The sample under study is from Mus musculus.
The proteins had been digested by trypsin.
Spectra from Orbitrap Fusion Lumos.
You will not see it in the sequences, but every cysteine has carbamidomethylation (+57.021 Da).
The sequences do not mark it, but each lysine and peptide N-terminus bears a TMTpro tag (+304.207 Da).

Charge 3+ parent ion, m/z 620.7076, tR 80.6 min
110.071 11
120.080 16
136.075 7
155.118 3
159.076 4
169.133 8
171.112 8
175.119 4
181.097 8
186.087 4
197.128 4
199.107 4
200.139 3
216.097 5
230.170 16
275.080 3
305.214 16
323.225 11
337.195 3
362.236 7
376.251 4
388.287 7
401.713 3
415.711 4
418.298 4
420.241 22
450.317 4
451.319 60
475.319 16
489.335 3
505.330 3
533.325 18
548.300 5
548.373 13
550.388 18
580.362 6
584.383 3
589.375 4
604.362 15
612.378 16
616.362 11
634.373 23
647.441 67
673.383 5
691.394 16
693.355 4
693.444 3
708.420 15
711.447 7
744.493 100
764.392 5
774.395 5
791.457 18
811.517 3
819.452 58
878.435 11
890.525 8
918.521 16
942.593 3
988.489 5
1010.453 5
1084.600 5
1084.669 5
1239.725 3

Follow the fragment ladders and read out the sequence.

The precursor is at m/z 620.7076, its charge is 3+, and its neutral mass is 1859.101 Da.

y ions, from the C-terminus, starting at water plus a proton (19.018):
y1 451.319: +432.301 = K(+304.21)
y2 550.388: +99.069 = V
y3 647.441: +97.053 = P
y4 744.493: +97.052 = P
y6 942.593: +198.100 = possibly P + T (order not shown)
Step from the final y ion to the whole peptide (MH+): 917.52 = an unassigned stretch

Here is the b series, read from the N-terminus and starting from a proton (1.007):
b1 420.241: +419.234 = D with the terminal +304.21
b2 533.325: +113.084 = L/I
b3 634.373: +101.048 = T
b4 691.394: +57.021 = G
b5 819.452: +128.058 = Q
b6 918.521: +99.069 = V

So far the sequence reads DLTGQV<198.100>PPVK, with masses in place of the unread parts. Read L as L or I.

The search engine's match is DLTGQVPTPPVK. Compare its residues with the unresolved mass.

198.100 Da is PT, whose residues add up to 198.100.
Whole peptide: calculated 1859.101 Da, measured 1859.101.

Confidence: 99%
Identified fragments: 159.076 = int. TG | 169.133 = int. VP-CO | 171.112 = int. PT-CO | 181.097 = int. PT-H2O | 186.087 = int. GQ | 197.128 = int. VP | 199.107 = int. PT | 305.214 = whole tag | 420.241 = b1 | 451.319 = y1 | 505.330 = a2 | 533.325 = b2 | 550.388 = y2 | 616.362 = b3-H2O | 634.373 = b3 | 647.441 = y3 | 673.383 = b4-H2O | 691.394 = b4 | 744.493 = y4 | 791.457 = a5 | 819.452 = b5 | 890.525 = a6 | 918.521 = b6 | 942.593 = y6